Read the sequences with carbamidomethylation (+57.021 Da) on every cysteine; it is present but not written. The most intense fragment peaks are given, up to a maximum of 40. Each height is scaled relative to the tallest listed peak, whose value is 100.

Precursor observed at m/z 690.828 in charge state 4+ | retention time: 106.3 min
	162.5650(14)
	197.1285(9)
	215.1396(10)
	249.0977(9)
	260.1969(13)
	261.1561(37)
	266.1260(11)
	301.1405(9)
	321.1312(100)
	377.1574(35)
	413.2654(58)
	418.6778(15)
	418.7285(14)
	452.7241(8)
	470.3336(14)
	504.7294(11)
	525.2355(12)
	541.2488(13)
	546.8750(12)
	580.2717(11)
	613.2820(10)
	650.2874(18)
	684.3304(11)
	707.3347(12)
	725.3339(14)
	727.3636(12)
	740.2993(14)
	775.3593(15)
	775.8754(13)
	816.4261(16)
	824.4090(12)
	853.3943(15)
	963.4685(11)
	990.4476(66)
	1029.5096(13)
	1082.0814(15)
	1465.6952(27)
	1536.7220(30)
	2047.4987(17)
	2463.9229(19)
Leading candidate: QHQFPSVQSNAAAYLQHLCFGDNK (0.90)
Modified residues: only the fixed ones | Formula: C121H178N36O37S | Calculated mass: 2759.2874 Da | Matched intensity: 41% | Cleavages seen: 11 of 23 | Neutral mass: 2759.283 Da | Order not shown by the fragments: Q1-H2, Q3-F4, P5-S6, Q8-A11, A13-Q16, F20-D22, N23-K24
Annotated peaks: y2 at 261.1561; y5 at 580.2717; y6 at 740.2993; y7 at 853.3943; y8 at 990.4476; y12 at 1465.6952; y13 at 1536.7220; b2 at 266.1260; b4 at 541.2488; b6 at 725.3339; b7 at 824.4090; y7-NH3 2+ at 418.6778; b2-NH3 at 249.0977; b3-NH3 at 377.1574; b6-H2O at 707.3347

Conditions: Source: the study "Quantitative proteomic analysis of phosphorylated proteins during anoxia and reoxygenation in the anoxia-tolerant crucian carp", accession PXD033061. Biological source: Carassius carassius. Sample conditions: material: brain; extract: phosphopeptides (TiO2 enrichment). enzyme=trypsin. Instrument used: Q Exactive.